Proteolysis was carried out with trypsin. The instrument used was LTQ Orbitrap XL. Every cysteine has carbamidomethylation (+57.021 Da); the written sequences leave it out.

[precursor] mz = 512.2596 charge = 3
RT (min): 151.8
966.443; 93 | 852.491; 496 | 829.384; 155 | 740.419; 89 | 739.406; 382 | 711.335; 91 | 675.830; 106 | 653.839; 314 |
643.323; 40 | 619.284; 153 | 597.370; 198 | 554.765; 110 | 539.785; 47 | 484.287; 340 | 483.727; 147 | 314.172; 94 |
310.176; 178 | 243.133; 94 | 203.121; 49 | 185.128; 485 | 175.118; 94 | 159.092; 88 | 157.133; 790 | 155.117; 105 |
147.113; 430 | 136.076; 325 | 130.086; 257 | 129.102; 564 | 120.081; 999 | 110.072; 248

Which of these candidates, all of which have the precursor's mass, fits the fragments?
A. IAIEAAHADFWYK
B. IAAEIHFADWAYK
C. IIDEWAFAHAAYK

The answer is A, IAIEAAHADFWYK.

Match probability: 99%
Assignments: 110.072 imm H, 120.081 imm F, 129.102 y1-H2O, 130.086 y1-NH3, 136.076 imm Y, 147.113 y1, 157.133 a2, 159.092 imm W, 185.128 b2, 243.133 internal IE, 310.176 y2, 314.172 internal AIE, 483.727 y7^2+, 554.765 y9^2+, 619.284 y10^2+, 643.323 y4, 675.830 y11^2+, 829.384 y6, 966.443 y7